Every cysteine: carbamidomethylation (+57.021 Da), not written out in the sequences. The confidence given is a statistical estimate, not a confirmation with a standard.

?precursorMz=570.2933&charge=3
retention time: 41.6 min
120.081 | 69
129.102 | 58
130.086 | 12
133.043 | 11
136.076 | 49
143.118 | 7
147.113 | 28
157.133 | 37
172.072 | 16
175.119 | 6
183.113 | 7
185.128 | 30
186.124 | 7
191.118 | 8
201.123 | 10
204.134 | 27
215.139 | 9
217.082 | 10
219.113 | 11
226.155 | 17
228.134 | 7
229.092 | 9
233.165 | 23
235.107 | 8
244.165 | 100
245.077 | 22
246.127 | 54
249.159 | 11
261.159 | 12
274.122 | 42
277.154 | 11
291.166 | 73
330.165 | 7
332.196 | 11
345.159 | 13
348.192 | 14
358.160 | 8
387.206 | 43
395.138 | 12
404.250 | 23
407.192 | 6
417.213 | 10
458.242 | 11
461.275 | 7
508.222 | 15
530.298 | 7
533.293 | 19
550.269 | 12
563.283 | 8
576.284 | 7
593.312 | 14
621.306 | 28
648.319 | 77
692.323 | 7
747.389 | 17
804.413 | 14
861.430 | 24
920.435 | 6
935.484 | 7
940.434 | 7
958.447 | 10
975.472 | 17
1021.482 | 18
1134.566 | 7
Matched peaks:
- y1-H2O, 129.102
- y1-NH3, 130.086
- a1, 133.043
- Y immonium, 136.076
- y1, 147.113
- internal AI-CO, 157.133
- internal NG, 172.072
- internal IS-H2O, 183.113
- internal AI, 185.128
- y2-H2O, 186.124
- internal IS, 201.123
- y2, 204.134
- internal DE-CO, 217.082
- internal IN, 228.134
- internal NGG, 229.092
- internal YA, 235.107
- internal DE, 245.077
- a2, 246.127
- internal LY-CO, 249.159
- b2, 274.122
- internal LY, 277.154
- y3, 291.166
- internal EIS, 330.165
- internal LYA, 348.192
- internal DEI, 358.160
- b3, 387.206
- y4, 404.250
- internal LLYA, 461.275
- y5, 533.293
- b4, 550.269
- a5, 593.312
- b5, 621.306
- y6, 648.319
- y7, 747.389
- y8, 804.413
- y9, 861.430
- y10-NH3, 958.447
- y10, 975.472
Ranked matches:
* CLLYAINGGVDEISGK, 0.99
PTMs: only the fixed ones | Formula: C74H121N19O25S | Cleavages seen: 14 of 15 | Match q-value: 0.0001 | Measured neutral mass: 1707.858 Da | Stretches of unproven order: C1-L2

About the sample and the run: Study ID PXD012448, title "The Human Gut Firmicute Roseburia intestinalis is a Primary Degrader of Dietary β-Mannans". Sample from Roseburia intestinalis L1-82. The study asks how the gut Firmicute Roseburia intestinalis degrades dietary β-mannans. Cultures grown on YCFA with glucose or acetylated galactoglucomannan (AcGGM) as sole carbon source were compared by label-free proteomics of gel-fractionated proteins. Experimental condition: strain: L1-82; genome: PRJNA30005; medium: YCFA with 0.5% glucose; time: mid-exponential phase. Protein cleavage by trypsin. Spectra were acquired by HCD fragmentation; the instrument was Q Exactive.